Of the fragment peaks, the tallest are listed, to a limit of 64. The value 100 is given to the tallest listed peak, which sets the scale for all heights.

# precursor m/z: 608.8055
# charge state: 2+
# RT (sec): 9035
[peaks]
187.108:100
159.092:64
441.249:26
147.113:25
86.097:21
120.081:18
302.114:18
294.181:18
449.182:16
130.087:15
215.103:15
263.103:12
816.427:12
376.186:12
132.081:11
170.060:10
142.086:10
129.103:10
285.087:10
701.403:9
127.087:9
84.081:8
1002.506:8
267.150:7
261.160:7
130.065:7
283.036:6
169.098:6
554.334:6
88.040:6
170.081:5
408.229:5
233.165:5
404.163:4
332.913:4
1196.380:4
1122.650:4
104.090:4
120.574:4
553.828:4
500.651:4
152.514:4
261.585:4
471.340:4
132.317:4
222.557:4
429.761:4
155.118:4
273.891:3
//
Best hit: DVWDFIFFK 99%
PTMs: none
Elemental formula: C63H81N11O14
Calculated mass: 1215.5964 Da
Precursor error: +0.0 ppm
Bonds covered: 7 of 8
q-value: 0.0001
Protein: Leucine--tRNA ligase, cytoplasmic (LARS1, A0A671UWT6)
Position in protein: 643-651
Species: Sparus aurata
Observed mass: 1215.596 Da
Interpreted peaks: 187.108 a2 | 159.092 imm W | 441.249 y3 | 147.113 y1 | 86.097 imm L/I | 120.081 imm F | 302.114 internal WD | 294.181 y2 | 449.182 internal WDF | 130.087 y1-NH3 | 215.103 b2 | 263.103 internal DF | 816.427 y6 | 376.186 internal DFI | 129.103 y1-H2O | 701.403 y5 | 84.081 imm K-NH3 | 1002.506 y7 | 261.160 internal FI | 554.334 y4 | 88.040 a1 | 408.229 internal FIF | 233.165 internal FI-CO

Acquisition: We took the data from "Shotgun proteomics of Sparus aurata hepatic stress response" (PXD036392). The sample was obtained from Sparus aurata. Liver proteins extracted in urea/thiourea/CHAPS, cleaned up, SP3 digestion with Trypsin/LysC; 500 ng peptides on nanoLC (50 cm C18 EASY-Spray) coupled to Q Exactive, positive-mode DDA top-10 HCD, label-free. Sample details: material: liver; trial: net handling; time: 45 days. Cleavage enzyme: trypsin. The mass spectrometer used for acquisition was Q Exactive.